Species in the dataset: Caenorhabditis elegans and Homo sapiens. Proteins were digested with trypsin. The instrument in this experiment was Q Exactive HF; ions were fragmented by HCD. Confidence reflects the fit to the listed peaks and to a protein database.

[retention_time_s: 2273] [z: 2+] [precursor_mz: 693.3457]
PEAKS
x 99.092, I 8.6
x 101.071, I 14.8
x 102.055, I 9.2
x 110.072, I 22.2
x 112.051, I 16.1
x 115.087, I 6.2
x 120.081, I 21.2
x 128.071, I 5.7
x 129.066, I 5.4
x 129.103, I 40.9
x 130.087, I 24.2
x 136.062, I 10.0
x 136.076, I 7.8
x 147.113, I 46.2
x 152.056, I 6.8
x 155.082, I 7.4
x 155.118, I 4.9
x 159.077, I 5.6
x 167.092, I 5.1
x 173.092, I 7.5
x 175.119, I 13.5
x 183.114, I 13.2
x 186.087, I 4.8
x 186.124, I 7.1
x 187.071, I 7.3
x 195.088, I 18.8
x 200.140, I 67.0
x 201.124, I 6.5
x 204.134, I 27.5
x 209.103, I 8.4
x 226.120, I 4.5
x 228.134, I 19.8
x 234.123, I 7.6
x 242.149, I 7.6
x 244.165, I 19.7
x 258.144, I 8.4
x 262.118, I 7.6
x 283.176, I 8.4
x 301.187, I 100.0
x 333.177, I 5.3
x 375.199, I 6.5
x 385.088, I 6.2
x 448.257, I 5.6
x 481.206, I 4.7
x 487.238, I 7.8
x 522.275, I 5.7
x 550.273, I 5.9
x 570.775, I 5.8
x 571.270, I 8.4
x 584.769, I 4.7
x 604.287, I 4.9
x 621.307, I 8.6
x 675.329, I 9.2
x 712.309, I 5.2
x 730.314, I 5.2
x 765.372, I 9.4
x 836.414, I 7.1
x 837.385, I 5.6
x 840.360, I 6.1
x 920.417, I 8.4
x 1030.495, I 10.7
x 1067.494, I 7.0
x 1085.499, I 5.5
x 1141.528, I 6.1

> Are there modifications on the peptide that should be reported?
Nope.

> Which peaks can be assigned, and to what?
mz,ion
147.113,y1 +K
204.134,y2 +G
301.187,y3 +P
448.257,y4 +F
765.372,y7 +SET
836.414,y8 +A
487.238,y9++ +H
1030.495,y10 +G
228.134,b2 +NI
550.273,b5 +QGH
621.307,b6 +A
837.385,b8 +SE
1085.499,b10 +TF
129.103,y1-H2O
130.087,y1-NH3
186.124,y2-H2O
283.176,y3-H2O
1141.528,y11-NH3
570.775,y11-H2O++
571.270,y11-NH3++
604.287,b6-NH3
920.417,b9-H2O
1067.494,b10-H2O
200.140,a2
522.275,a5
155.082,internal PG
159.077,internal AS
167.092,internal GH-CO
186.087,internal QG
195.088,internal GH
209.103,internal HA
242.149,internal IQ
101.071,imm(Q)
102.055,imm(E)
110.072,imm(H)
120.081,imm(F)

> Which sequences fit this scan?
NIQGHASETFPGK
Match probability: 99%
Next best: nothing close

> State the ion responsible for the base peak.
That peak, m/z 301.187, is y3: the last 3 residues (PGK), charge 1+.